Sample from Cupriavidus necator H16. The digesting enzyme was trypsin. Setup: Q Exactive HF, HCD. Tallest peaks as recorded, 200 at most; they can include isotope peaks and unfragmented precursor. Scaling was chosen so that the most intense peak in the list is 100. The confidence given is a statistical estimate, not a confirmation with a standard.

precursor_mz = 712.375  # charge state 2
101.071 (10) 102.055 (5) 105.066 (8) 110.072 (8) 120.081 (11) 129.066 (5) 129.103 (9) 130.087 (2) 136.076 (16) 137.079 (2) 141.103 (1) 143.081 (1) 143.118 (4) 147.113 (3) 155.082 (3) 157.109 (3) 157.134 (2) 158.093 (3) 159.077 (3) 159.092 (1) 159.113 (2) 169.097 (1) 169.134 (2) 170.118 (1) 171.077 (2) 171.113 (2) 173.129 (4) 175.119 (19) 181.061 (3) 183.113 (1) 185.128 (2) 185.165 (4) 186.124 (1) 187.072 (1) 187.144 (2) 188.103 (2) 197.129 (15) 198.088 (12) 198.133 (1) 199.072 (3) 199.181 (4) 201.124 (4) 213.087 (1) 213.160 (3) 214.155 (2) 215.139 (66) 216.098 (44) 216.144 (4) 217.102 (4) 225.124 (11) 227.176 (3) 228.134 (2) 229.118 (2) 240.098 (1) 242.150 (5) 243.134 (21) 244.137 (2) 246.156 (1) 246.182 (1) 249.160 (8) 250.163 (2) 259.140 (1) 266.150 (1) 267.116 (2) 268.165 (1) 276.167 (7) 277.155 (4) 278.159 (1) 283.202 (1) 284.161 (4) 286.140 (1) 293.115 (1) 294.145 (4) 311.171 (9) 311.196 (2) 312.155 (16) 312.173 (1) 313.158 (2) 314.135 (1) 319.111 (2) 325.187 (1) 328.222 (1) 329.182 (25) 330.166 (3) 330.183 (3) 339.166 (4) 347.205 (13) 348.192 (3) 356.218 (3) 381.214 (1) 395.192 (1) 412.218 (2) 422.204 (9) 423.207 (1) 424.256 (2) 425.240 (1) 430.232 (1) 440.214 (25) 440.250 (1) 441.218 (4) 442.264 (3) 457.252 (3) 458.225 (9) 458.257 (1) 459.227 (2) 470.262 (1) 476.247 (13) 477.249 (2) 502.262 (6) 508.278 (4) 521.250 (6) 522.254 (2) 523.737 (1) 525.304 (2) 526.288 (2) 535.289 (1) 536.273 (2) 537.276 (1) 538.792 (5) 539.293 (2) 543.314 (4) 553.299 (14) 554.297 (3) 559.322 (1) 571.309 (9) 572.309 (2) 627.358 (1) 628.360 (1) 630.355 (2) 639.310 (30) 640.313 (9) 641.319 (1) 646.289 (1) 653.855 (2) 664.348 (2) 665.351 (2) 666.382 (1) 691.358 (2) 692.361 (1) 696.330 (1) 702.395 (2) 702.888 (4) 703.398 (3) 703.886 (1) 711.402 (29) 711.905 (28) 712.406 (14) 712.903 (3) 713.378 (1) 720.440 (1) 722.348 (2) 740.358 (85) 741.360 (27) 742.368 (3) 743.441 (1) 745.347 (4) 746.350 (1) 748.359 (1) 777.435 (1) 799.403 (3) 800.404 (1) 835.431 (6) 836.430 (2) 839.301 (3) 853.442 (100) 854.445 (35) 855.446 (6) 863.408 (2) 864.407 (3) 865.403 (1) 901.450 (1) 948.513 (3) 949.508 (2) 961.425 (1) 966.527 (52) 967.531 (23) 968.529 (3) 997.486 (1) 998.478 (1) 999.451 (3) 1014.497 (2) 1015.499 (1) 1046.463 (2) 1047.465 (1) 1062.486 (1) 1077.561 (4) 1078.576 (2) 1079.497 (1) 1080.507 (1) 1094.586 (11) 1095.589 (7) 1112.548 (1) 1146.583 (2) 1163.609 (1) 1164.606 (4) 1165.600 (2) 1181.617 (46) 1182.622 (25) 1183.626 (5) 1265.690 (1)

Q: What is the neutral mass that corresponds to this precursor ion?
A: Take the m/z, subtract 1.00728, multiply what remains by 2, and you get 1422.735 Da.

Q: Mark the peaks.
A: immonium Q (101.071), a1+ (102.055), immonium Y (136.076), immonium Y isotope (137.079), y1-H2O+ (157.109), y1-NH3+ (158.093), int(IS-CO) (173.129), y1+ (175.119), int(IS-H2O) (183.113), int(SQ-CO) (188.103), int(SQ-H2O) (198.088), int(LL-CO) (199.181), int(IS) (201.124), int(QL-CO) (214.155), a2+ (215.139), int(SQ) (216.098), a2+ isotope (216.144), int(SQ) isotope (217.102), b2-H2O+ (225.124), int(LL) (227.176), int(QL) (242.150), b2+ (243.134), b2+ isotope (244.137), y2-NH3+ (259.140), y2+ (276.167), int(YE) (293.115), int(ISQ-H2O) (311.171), b3-H2O+ (312.155), int(ISQ-H2O) isotope (312.173), b3-H2O+ isotope (313.158), int(LLT) (328.222), int(ISQ) (329.182), b3+ (330.166), int(ISQ) isotope (330.183), y3+ (347.205), a4+ (430.232), b4-H2O+ (440.214), b4-H2O+ isotope (441.218), int(ISQL) (442.264), b4+ (458.225), b4+ isotope (459.227), y4+ (476.247), y4+ isotope (477.249), y9-H2O++ (538.792), y9-H2O++ isotope (539.293), a5+ (543.314), b5-H2O+ (553.299), b5-H2O+ isotope (554.297), b5+ (571.309), b5+ isotope (572.309), y5+ (639.310), y5+ isotope (640.313), y5+ 2nd isotope (641.319), b6-H2O+ (666.382), y6-H2O+ (722.348), y6+ (740.358), y6+ isotope (741.360), y6+ 2nd isotope (742.368), y7-H2O+ (835.431), y7-H2O+ isotope (836.430), y7+ (853.442), y7+ isotope (854.445), y7+ 2nd isotope (855.446), b8+ (948.513), b8+ isotope (949.508), y8+ (966.527), y8+ isotope (967.531), y8+ 2nd isotope (968.529), y9+ (1094.586), y9+ isotope (1095.589), y10-H2O+ (1163.609), y10+ (1181.617), y10+ isotope (1182.622), y10+ 2nd isotope (1183.626)

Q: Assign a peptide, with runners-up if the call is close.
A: EISQLLTYEATR
Confidence: 99%

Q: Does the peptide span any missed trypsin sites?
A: No, none.